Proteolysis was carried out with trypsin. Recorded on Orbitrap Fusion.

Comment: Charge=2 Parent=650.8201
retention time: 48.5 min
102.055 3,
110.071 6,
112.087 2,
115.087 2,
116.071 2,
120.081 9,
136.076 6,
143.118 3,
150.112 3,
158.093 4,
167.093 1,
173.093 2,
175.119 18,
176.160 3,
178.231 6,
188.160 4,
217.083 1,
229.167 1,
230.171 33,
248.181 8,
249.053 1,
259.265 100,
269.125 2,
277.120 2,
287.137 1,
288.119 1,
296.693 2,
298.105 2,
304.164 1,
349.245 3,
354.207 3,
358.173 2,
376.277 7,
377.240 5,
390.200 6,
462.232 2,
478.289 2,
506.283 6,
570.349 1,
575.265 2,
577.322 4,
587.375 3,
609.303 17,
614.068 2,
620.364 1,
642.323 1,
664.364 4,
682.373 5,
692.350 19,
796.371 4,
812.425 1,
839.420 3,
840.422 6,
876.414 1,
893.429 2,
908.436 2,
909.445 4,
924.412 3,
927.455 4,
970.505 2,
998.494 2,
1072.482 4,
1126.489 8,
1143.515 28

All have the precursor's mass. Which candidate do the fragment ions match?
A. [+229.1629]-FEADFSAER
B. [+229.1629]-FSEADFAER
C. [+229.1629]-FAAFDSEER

Result: A, [+229.1629]-FEADFSAER. Totals of matched b and y ions: 10 for A, 4 for B and 4 for C.

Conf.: secure, 99%
Ion assignments:
| m/z | ion |
|---|---|
| 230.171 | cleaved tag |
| 692.350 | b4 |
| 175.119 | y1 |
| 609.303 | y5 |
| 120.081 | imm. F |
| 506.283 | b2 |
| 377.240 | b1 |
| 158.093 | y1-NH3 |
| 577.322 | b3 |
| 349.245 | a1 |
| 839.420 | b5 |
| 102.055 | imm. E |
| 924.412 | y8 |
| 358.173 | y3-NH3 |
| 478.289 | a2 |
| 462.232 | y4 |
| 112.087 | imm. R-NH3 |
| 908.436 | b6-H2O |
| 288.119 | int(SAE) |
| 287.137 | y2-NH3 |
| 304.164 | y2 |